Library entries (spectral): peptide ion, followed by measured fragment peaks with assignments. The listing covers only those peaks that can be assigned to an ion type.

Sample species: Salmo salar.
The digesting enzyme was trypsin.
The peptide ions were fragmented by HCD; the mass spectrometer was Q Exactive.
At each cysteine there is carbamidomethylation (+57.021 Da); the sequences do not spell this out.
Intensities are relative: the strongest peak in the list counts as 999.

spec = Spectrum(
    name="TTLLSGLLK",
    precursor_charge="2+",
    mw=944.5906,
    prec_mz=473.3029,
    mzs=np.array([74.062,84.082,86.097,129.102,130.087,147.113,175.108,185.092,201.123,203.103,258.144,260.198,298.174,371.228,430.307,517.337,630.416,743.506]),
    intensities=np.array([245,240,999,418,590,141,418,206,75,165,74,163,68,136,49,76,139,68]),
    ion=["a1","imm. K-NH3","imm. L/I","y1-H2O","y1-NH3","y1","a2","b2-H2O","int(LS)","b2","int(LSG)","y2","b3-H2O","int(LLSG)","y4","y5","y6","y7"]
)
Conf.: firm

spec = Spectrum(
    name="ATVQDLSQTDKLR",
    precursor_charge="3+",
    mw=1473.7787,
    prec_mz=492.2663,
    mzs=np.array([145.097,155.081,173.092,173.128,175.119,183.113,200.139,201.123,216.098,228.134,244.093,254.149,343.162,415.233,416.297,424.236,480.777,531.324,538.295,593.311,593.814,602.324,632.369,743.401,760.425,830.438,847.464,960.542,1075.571]),
    intensities=np.array([338,412,999,350,315,60,38,382,55,107,167,129,105,38,237,110,104,111,51,172,336,47,297,48,135,53,455,124,184]),
    ion=["a2","b2-H2O","b2","int(TV-CO)","y1","int(TV-H2O)","y3-NH3^2+","int(TV)","int(SQ)","int(VQ)","int(QD)","b3-H2O","int(VQD)","y7-H2O^2+","y3","y7^2+","y8^2+","y4","y9^2+","y10-H2O^2+","y10-NH3^2+","y10^2+","y5","y6-NH3","y6","y7-NH3","y7","y8","y9"]
)
Conf.: firm